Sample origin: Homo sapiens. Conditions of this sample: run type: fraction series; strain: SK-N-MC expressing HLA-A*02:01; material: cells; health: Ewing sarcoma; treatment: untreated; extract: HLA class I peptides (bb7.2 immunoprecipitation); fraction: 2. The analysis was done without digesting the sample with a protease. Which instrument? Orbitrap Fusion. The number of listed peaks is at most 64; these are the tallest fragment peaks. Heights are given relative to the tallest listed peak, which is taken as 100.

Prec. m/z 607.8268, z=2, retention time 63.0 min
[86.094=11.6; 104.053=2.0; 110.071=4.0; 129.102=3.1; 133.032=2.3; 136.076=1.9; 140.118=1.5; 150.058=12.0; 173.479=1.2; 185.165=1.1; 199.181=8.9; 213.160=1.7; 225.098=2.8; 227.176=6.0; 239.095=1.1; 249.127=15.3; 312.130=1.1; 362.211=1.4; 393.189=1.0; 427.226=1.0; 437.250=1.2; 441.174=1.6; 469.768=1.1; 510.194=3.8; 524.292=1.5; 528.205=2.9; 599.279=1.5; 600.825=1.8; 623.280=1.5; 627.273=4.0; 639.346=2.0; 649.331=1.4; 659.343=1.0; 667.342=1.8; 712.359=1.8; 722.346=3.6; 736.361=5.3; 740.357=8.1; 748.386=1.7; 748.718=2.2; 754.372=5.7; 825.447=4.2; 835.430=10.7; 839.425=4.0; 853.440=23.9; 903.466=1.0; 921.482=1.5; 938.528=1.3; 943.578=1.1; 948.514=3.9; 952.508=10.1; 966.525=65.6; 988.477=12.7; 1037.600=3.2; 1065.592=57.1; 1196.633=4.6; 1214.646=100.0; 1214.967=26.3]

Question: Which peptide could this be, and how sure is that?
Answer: ILSESHSVIVM
Confidence in the match: 98%

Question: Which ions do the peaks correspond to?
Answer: M immonium (104.05) | H immonium (110.07) | y1 (150.06) | int. VI-CO (185.17) | a2 (199.18) | int. VI (213.16) | int. SH (225.10) | b2 (227.18) | y2 (249.13) | int. SHS (312.13) | y3 (362.21) | b8(2+) (427.23) | int. HSVI (437.25) | int. SESH (441.17) | b10-H2O(2+) (524.29) | a6 (639.35) | b6-H2O (649.33) | b6 (667.34) | b7-H2O (736.36) | b7 (754.37) | a8 (825.45) | b8-H2O (835.43) | b8 (853.44) | a9 (938.53) | b9-H2O (948.51) | b9 (966.53) | y9 (988.48) | a10 (1037.60) | b10 (1065.59) | precursor (1214.65)

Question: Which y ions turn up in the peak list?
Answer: y1, y2, y3 and y9.